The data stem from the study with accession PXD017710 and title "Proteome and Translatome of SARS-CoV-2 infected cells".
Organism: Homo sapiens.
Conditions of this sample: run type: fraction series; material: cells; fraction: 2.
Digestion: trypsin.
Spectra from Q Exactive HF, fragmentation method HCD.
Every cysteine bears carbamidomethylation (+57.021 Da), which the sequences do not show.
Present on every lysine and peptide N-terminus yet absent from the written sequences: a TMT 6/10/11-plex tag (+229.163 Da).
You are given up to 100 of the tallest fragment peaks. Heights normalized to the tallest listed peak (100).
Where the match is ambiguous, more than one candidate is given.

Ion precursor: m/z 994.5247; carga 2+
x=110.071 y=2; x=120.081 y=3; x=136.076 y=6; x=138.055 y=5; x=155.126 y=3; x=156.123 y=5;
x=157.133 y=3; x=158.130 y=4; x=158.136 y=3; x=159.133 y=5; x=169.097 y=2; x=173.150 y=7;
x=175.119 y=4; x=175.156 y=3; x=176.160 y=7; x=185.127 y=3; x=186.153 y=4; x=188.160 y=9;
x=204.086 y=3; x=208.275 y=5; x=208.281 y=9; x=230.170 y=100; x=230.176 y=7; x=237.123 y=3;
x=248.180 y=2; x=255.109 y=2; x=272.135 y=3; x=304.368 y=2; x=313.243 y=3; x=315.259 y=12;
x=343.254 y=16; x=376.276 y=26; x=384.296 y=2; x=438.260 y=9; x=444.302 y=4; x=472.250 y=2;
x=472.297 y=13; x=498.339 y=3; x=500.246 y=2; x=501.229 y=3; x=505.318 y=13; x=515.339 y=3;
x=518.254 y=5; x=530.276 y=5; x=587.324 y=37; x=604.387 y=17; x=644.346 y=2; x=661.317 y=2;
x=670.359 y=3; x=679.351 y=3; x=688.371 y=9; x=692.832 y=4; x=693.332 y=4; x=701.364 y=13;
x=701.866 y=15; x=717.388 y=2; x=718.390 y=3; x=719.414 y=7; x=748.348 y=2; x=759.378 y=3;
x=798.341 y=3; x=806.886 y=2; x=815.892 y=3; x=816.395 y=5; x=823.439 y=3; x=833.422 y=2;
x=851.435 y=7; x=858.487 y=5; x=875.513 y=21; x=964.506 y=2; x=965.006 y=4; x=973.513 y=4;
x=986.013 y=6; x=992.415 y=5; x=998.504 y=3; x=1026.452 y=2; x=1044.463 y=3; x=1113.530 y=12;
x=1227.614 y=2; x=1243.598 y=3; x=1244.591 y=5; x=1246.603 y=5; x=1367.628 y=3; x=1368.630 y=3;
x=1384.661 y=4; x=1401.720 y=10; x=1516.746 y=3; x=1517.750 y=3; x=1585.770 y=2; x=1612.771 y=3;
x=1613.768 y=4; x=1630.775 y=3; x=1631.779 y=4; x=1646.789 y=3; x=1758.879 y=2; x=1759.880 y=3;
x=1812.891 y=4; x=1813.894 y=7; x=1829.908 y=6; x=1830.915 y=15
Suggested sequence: LEDTYFDRDVEK
Conf.: 99%
Error: +2.2 ppm
Explained intensity: 62%
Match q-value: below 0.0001
Protein's organism: Homo sapiens
Observed mass: 1987.035 Da
Fragment matches: [(120.081, "immonium F"), (136.076, "immonium Y"), (230.170, "intact tag"), (272.135, "internal-DR"), (315.259, "a1"), (343.254, "b1"), (376.276, "y1"), (444.302, "a2"), (472.297, "b2"), (500.246, "internal-RDVE"), (505.318, "y2"), (587.324, "b3"), (604.387, "y3"), (670.359, "b4-H2O"), (688.371, "b4"), (692.832, "b9²⁺"), (693.332, "b9²⁺ iso1"), (701.364, "y9²⁺"), (701.866, "y9²⁺ iso1"), (719.414, "y4"), (806.886, "b11²⁺"), (823.439, "a5"), (833.422, "b5-H2O"), (851.435, "b5"), (858.487, "y5-NH3"), (875.513, "y5"), (973.513, "y6-NH3"), (986.013, "parent-NH3²⁺"), (998.504, "b6"), (1113.530, "b7"), (1367.628, "b9-NH3"), (1368.630, "b9-NH3 iso1"), (1384.661, "b9"), (1401.720, "y9"), (1516.746, "y10"), (1517.750, "y10 iso1"), (1612.771, "b11"), (1613.768, "b11 iso1")]